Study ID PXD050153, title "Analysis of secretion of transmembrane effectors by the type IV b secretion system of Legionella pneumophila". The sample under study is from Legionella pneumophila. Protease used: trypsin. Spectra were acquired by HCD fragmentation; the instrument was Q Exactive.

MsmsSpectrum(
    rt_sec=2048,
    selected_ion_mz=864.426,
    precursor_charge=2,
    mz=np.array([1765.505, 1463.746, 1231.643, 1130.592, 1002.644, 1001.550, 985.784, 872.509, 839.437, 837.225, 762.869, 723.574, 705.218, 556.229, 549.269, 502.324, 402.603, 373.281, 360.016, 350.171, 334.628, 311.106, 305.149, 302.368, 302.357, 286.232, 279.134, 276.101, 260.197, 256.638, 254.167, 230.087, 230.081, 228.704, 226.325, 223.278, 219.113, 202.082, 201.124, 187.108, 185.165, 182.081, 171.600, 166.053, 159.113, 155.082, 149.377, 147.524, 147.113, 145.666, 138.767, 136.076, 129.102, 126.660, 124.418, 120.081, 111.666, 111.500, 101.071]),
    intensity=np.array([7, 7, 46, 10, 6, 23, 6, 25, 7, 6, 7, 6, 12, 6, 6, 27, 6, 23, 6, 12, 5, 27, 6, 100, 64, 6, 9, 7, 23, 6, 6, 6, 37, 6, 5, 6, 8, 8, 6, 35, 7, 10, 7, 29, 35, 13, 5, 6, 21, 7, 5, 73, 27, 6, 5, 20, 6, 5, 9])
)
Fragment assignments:
147.11	y1 +K
260.20	y2 +I
373.28	y3 +I
502.32	y4 +E
872.51	y7 +EQL
1001.55	y8 +E
1130.59	y9 +E
1231.64	y10 +T
187.11	b2 +SV
350.17	b3 +Y
129.10	y1-H2O
159.11	a2
101.07	imm(Q)
136.08	imm(Y)
Sequence: SVYM(ox)TEEEQLEIIK [99%]
Share of listed intensity explained: 42%
Cleavages seen: 10 of 13
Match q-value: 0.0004
Residues whose order the peaks leave open: S1-V2, E8-L10